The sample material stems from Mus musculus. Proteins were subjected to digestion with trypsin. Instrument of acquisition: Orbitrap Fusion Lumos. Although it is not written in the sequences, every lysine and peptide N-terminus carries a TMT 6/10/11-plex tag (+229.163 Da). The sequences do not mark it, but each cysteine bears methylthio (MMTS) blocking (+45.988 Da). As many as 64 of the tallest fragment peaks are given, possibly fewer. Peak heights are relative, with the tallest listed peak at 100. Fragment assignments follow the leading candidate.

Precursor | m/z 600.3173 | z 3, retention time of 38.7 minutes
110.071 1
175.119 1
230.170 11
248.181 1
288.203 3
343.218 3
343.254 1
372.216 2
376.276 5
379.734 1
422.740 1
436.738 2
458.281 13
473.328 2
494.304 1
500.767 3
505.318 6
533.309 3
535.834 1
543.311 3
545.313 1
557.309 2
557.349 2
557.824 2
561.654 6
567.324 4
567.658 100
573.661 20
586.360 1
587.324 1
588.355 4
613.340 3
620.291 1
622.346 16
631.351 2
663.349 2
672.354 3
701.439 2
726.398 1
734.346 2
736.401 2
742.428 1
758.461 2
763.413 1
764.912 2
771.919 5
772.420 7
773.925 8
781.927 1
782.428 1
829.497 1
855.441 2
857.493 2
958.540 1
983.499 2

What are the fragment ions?
y1 +K 376.276; y2 +E 505.318; b1 +L 343.254; b2 +D 458.281; b3 +E 587.324; b4(2+) +R 372.216; b5(2+) +E 436.738; b7(2+) +AG 500.767; b8(2+) +I 557.309; y3-H3PO4 588.355; y4-H3PO4 701.439; y5-H3PO4 758.461; y5-H3PO4(2+) 379.734; y6-H3PO4 829.497; y7-H3PO4 958.540; y8-H3PO4(2+) 557.824; y9-H3PO4(2+) 622.346; b4-NH3 726.398; b5-NH3 855.441; b7-NH3 983.499; b10-H3PO4(2+) 663.349; precursor-H3PO4(3+) 567.658; tag ion 230.170

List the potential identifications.
LDEREAGIT(ph)EK
How sure: 99%

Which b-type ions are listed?
b1, b2, b3, b4, b5, b7 and b8.

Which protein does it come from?
Triosephosphate isomerase (Tpi1, P17751), residues 132 to 142.

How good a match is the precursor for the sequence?
Calculated m/z: 600.3166; error: +1.2 ppm.

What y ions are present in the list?
y1 and y2.